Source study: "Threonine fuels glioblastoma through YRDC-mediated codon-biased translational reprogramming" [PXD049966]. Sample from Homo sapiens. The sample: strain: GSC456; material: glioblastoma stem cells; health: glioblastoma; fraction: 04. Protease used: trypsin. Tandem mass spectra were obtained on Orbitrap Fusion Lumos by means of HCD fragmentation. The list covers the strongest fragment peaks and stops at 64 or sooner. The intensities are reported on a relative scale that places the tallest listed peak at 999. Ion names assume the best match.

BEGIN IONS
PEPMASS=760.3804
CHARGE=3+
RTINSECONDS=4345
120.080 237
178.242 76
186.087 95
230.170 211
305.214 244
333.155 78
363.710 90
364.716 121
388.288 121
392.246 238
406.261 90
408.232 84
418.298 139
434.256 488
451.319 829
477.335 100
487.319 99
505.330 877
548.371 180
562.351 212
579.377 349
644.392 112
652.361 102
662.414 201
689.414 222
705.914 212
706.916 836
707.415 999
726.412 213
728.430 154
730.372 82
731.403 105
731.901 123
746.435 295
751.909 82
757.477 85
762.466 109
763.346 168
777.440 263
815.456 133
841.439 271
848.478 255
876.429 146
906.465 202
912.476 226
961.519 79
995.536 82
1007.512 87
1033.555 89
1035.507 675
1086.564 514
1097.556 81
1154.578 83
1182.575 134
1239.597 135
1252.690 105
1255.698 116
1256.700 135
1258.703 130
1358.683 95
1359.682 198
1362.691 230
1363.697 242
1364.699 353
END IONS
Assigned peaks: 451.32 [y1 +K(tmtpro)] | 579.38 [y2 +Q] | 726.41 [y3 +M(ox)] | 363.71 [y3++] | 841.44 [y4 +D] | 912.48 [y5 +A] | 1097.56 [y7 +GQ] | 392.25 [b1 +(tmtpro)-S] | 505.33 [b2 +L] | 689.41 [b4 +PS] | 746.44 [b5 +G] | 906.47 [b6 +C(cam)] | 1035.51 [b7 +E] | 1182.58 [b8 +F] | 1239.60 [b9 +G] | 562.35 [y2-NH3] | 662.41 [y3-CH4SO] | 777.44 [y4-CH4SO] | 848.48 [y5-CH4SO] | 1033.56 [y7-CH4SO] | 487.32 [b2-H2O] | 728.43 [b5-H2O] | 477.34 [a2] | 1007.51 [a7] | 1154.58 [a8] | 333.16 [int. FGQ] | 120.08 [imm. F] | 305.21 [tag ion]
Peptide matches:
* (tmtpro)-SLPSGC(cam)EFGQADM(ox)QK(tmtpro) (99%)
PTMs: a TMTpro tag on the N-terminus, carbamidomethylation on C6, oxidation on M13 and a TMTpro tag on K15; Chemical formula: C84[13C]14H157N21[15N]4O32S2; Precursor mass error: -1.1 ppm; Backbone bonds with an ion: 13 of 14; Species: Homo sapiens